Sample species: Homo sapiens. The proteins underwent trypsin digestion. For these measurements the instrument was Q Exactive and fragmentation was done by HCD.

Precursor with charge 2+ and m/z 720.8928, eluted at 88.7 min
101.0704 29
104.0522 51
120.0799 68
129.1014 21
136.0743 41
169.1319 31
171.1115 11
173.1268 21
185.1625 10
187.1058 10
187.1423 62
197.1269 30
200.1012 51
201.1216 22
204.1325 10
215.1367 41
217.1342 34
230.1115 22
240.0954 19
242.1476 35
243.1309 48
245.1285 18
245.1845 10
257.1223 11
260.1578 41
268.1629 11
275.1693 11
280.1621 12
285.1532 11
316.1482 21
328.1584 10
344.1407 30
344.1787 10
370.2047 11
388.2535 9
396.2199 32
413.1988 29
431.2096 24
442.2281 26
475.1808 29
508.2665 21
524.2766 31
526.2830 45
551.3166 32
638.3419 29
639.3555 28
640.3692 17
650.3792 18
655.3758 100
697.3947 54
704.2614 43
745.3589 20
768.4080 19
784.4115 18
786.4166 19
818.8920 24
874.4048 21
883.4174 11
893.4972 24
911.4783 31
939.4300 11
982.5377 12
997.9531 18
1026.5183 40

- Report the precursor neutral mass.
  That works out to 1439.771 Da: (m/z − 1.00728) × 2.

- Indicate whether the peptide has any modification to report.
  No reportable modification.

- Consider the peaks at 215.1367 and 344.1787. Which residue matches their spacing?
  The gap comes to 129.0420. The residue that fits is glutamate (E), residue mass 129.0426.

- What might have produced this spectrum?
    TIESILEPVAQQI | 99%

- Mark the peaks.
  655.3758 → y6
187.1423 → a2
243.1309 → y2-17
526.2830 → b5-18
215.1367 → b2
260.1578 → y2
242.1476 → y2-18
396.2199 → internal PVAQ
524.2766 → internal PVAQQ
197.1269 → b2-18
101.0704 → Imm-Q
413.1988 → b4-18
638.3419 → y6-17
442.2281 → y4-17
431.2096 → b4
768.4080 → b7-18
786.4166 → b7
784.4115 → y7
982.5377 → b9
370.2047 → y3-18
268.1629 → internal PVA
344.1787 → b3
328.1584 → internal AQQ

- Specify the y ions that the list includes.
  y2, y6 and y7.